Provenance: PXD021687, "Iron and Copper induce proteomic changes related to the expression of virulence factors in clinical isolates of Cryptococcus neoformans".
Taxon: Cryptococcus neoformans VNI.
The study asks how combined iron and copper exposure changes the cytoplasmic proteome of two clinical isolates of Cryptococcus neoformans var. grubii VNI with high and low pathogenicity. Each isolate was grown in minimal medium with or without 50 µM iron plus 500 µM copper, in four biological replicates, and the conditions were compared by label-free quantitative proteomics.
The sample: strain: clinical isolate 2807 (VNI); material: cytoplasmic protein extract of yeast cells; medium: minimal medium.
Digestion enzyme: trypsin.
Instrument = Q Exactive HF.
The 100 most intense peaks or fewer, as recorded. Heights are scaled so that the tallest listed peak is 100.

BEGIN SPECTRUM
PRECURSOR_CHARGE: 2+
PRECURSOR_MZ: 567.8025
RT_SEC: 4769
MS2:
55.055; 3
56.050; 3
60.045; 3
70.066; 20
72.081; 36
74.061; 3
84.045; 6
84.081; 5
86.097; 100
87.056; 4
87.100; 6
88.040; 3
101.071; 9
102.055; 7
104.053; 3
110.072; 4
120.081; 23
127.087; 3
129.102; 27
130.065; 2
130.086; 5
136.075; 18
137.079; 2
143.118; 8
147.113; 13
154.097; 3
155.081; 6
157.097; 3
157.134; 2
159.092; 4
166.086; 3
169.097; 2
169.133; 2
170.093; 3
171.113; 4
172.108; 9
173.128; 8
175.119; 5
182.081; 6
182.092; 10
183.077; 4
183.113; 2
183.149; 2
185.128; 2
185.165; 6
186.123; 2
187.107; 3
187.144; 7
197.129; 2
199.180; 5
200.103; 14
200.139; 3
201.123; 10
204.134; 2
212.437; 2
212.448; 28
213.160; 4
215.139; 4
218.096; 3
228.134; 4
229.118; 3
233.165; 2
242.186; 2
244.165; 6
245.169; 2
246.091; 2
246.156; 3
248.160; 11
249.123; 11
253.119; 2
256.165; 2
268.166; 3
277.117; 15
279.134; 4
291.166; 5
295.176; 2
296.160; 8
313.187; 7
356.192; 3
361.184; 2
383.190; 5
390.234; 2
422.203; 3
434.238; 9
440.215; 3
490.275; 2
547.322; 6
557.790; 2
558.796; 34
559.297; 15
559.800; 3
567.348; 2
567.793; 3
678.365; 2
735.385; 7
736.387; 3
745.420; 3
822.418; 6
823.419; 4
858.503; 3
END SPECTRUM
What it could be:
  QALSGMLWTK [very high, 99%]
Monoisotopic mass: 1133.5903 Da | Mass error: +0.1 ppm | Backbone bonds with an ion: 8 of 9 | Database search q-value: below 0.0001 | Source protein: Cytoplasmic protein (CNAG_02079, J9VVJ6) | Organism: Cryptococcus neoformans
Matched peaks:
Imm-L/I	86.097
prec-H2O^2	558.796
y1-H2O	129.102
prec-H2O^2 13C	559.297
b2	200.103
y1	147.113
y2	248.160
b2-H2O	182.092
y3	434.238
a2	172.108
a1	101.071
b3-NH3	296.160
b3	313.187
y6	735.385
Imm-L/I 13C	87.100
y7	822.418
Imm-Q-NH3	84.045
y4	547.322
Imm-K-NH3	84.081
b4-NH3	383.190
y1-NH3	130.086
b2-NH3	183.077
Imm-W	159.092
y7 13C	823.419
prec-H2O^2 13C2	559.800
b5-NH3	440.215
Imm-T	74.061
Imm-S	60.045
y6 13C	736.387
Imm-M	104.053
b3-H2O	295.176
y5	678.365